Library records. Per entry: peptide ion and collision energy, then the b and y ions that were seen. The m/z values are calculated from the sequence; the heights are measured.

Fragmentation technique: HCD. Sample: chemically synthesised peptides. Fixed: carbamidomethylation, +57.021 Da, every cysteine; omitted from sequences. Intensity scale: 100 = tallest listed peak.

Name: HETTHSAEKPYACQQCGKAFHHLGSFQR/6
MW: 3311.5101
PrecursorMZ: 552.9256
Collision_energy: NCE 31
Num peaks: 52
175.1190 8 y1
267.1088 15 b2
303.1775 2 y2
303.6352 13 b5++
347.1512 11 b6++
354.1954 1 y6++
368.1565 3 b3
373.5124 2 b10+++
382.6697 4 b7++
422.7249 28 y7++
427.8668 3 b11+++
447.1910 8 b8++
450.2459 5 y3
451.5458 3 b12+++
469.2041 10 b4
491.2543 5 y8++
504.8894 5 b13+++
511.2385 12 b9++
537.2780 10 y4
547.5756 11 b14+++
559.7649 1 b10++
564.7885 3 y9++
590.2618 4 b15+++
594.2994 100 y5
600.3071 12 y10++
606.2631 4 b5
641.2966 5 b11++
654.3054 8 y16+++
664.3546 3 y11++
676.8151 6 b12++
677.9844 8 y17+++
692.8653 10 y12++
705.3108 1 b18+++
707.3835 47 y6
728.9898 2 b19+++
732.3389 7 y18+++
756.8304 4 b13++
764.6898 12 y19+++
772.8806 11 y13++
778.0126 4 b20+++
807.3881 1 y20+++
820.8597 2 b14++
823.6989 4 b21+++
836.9099 3 y14++
844.4424 11 y7
884.8890 2 b15++
893.3748 7 b8
900.9392 2 y15++
981.5013 5 y8
1016.4731 2 y17++
1021.4697 2 b9
1128.5697 1 y9

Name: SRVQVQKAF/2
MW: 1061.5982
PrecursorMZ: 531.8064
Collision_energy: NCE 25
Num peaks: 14
166.0863 4 y1
237.1234 11 y2
244.1404 1 b2
285.6715 1 b5++
349.7008 2 b6++
365.2183 9 y3
413.7483 6 b7++
449.2669 100 b8++
471.2674 7 b4
493.2769 3 y4
570.3358 15 b5
592.3453 1 y5
698.3944 32 b6
826.4894 13 b7

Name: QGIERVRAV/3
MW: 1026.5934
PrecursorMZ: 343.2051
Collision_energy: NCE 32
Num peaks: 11
118.0863 9 y1
189.1234 5 y2
300.7007 28 y5++
345.2245 18 y3
365.2219 100 y6++
420.2459 1 b7++
421.7640 32 y7++
444.2929 22 y4
450.2747 69 y8++
455.7645 3 b8++
683.3835 2 b6

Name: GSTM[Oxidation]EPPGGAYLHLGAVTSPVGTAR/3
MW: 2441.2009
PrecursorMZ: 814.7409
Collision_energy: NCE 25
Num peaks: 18
393.1439 2 b4
522.1865 9 b5
600.3464 2 y6
619.2392 2 b6
687.3784 2 y7
714.3348 1 b14++
771.4254 1 y15++
778.3641 1 b16++
788.4261 4 y8
827.8983 1 b17++
835.4547 2 y17++
863.9654 3 y18++
887.4945 1 y9
912.4918 11 y19++
961.0181 100 y20++
1015.5531 4 y11
1025.5394 10 y21++
1099.0571 2 y22++